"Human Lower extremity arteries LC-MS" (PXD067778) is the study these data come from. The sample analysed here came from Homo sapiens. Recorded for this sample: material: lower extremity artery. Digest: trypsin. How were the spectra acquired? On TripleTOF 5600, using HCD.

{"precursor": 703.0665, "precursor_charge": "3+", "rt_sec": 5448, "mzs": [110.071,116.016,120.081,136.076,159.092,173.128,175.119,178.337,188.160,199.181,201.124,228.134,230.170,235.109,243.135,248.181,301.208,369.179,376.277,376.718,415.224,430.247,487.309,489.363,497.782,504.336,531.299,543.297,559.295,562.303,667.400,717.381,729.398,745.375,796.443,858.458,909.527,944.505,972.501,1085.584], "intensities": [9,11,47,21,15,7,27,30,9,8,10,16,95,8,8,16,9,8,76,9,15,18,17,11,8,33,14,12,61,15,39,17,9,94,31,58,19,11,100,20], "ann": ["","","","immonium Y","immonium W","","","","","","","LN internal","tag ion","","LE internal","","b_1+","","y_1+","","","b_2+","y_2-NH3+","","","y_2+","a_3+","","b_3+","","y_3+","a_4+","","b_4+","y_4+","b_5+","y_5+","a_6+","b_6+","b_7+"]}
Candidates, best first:
1. (tmt)-AEEWLNLLLEYQK(tmt): 99%
Modifications: a TMT 6/10/11-plex tag on the N-terminus and a TMT 6/10/11-plex tag on K13; Formula: C93[13C]8H157N19[15N]2O27; Precursor error: +0.5 ppm; Cleavages seen: 12 of 12; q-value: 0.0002; Organism: Homo sapiens; Observed mass: 2106.178 Da; Order not shown by the fragments: none